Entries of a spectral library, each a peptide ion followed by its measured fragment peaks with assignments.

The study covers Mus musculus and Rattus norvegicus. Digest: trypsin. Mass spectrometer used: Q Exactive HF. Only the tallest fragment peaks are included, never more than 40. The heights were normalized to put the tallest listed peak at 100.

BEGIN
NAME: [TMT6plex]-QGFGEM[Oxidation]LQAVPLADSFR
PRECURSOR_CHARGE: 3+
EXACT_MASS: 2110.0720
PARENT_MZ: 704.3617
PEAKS
{120.080, 34} [imm F]
{136.075, 8}
{158.091, 9} [y1-NH3]
{175.118, 17} [y1]
{183.148, 25} [internal PL-CO]
{187.070, 7} [internal GE]
{207.111, 13}
{211.143, 16} [internal PL]
{213.085, 10}
{230.169, 36} [cleaved tag]
{242.149, 10} [internal LQ]
{277.084, 5} [internal EM[Oxidation]]
{330.231, 10} [a1]
{334.104, 8} [internal GEM[Oxidation]]
{358.227, 14} [b1]
{376.274, 12}
{403.212, 8} [y7^2]
{409.217, 26} [y3]
{415.247, 25} [b2]
{443.278, 9}
{448.210, 27}
{514.316, 8}
{534.320, 15} [a3]
{536.782, 6}
{537.312, 8}
{562.314, 31} [b3]
{572.302, 7}
{595.280, 12} [y5]
{604.300, 15}
{619.336, 31} [b4]
{708.362, 8} [y6]
{720.382, 17} [a5]
{748.378, 55} [b5]
{805.415, 100} [y7]
{831.414, 11} [b6-CH4SO]
{895.412, 46} [b6]
{904.484, 12} [y8]
{975.520, 17} [y9]
{1008.499, 13} [b7]
{1207.594, 6} [b9]
END
Certainty: almost certain

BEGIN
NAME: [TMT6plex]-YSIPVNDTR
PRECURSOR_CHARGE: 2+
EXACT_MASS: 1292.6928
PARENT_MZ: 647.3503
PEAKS
{115.086, 8}
{116.070, 10}
{136.075, 15} [imm Y]
{158.091, 18} [y1-NH3]
{167.080, 8}
{169.132, 14} [internal PV-CO]
{175.118, 42} [y1]
{185.091, 10}
{186.152, 7}
{188.158, 8}
{197.127, 8} [internal PV]
{230.169, 67} [cleaved tag]
{259.138, 8} [y2-NH3]
{276.165, 100} [y2]
{359.209, 8}
{365.236, 14} [a1]
{376.272, 8}
{380.239, 14}
{393.231, 22} [b1]
{444.759, 7}
{452.266, 11} [a2]
{480.263, 40} [b2]
{526.290, 9}
{538.780, 14}
{561.350, 8}
{565.353, 13} [a3]
{575.334, 9} [b3-H2O]
{575.825, 10}
{593.347, 34} [b3]
{632.352, 15}
{676.378, 12}
{701.350, 12} [y6]
{715.386, 10}
{779.383, 10}
{789.468, 13} [b5]
{901.466, 7} [y8]
{1018.535, 38} [b7]
{1064.529, 8}
{1137.481, 8}
{1139.572, 8}
END
Certainty: almost certain

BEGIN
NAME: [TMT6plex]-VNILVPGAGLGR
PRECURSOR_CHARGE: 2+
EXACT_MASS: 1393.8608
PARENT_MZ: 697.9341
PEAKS
{110.071, 14}
{120.080, 9}
{136.075, 35}
{155.081, 10}
{158.091, 8} [y1-NH3]
{175.118, 18} [y1]
{186.111, 7}
{186.152, 7}
{188.158, 11}
{200.138, 14}
{214.106, 8}
{226.117, 8} [internal PGA]
{228.133, 9} [internal GLG]
{230.169, 100} [cleaved tag]
{283.139, 10} [internal PGAG]
{301.242, 14} [a1]
{329.236, 25} [b1]
{368.227, 9}
{376.274, 17}
{414.289, 6}
{443.279, 33} [b2]
{477.159, 12}
{528.367, 15} [a3]
{537.356, 7}
{539.336, 13} [b3-NH3]
{556.363, 15} [b3]
{572.392, 10}
{627.354, 24} [y7]
{650.401, 45}
{665.389, 15}
{665.888, 15}
{669.447, 15} [b4]
{726.418, 8} [y8]
{731.934, 9}
{768.514, 21} [b5]
{801.467, 12}
{839.506, 9} [y9]
{1066.631, 17} [y11]
{1237.741, 13}
{1239.755, 10}
END
Certainty: almost certain

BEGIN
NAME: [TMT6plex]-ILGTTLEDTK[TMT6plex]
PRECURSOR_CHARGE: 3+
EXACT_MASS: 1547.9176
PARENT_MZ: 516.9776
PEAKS
{115.086, 6}
{167.081, 4}
{186.152, 6}
{187.143, 6} [internal TL-CO]
{188.159, 7}
{215.138, 7} [internal TL]
{226.117, 6}
{230.169, 100} [cleaved tag]
{243.133, 6} [internal LE]
{315.258, 27} [a1]
{340.219, 9}
{343.188, 4}
{343.252, 51} [b1]
{349.224, 5}
{376.273, 51} [y1]
{456.336, 21} [b2]
{459.311, 4} [y2-H2O]
{461.245, 7}
{477.321, 42} [y2]
{489.357, 10}
{513.357, 26} [b3]
{558.250, 10}
{570.378, 5}
{574.333, 13} [y3-H2O]
{586.410, 9} [a4]
{592.347, 41} [y3]
{596.394, 14} [b4-H2O]
{614.404, 20} [b4]
{618.400, 4}
{671.334, 4}
{671.424, 10}
{676.383, 10}
{687.455, 6} [a5]
{697.442, 34} [b5-H2O]
{703.379, 15} [y4-H2O]
{715.452, 50} [b5]
{721.389, 28} [y4]
{747.421, 8}
{748.424, 10}
{828.533, 11} [b6]
END
Certainty: almost certain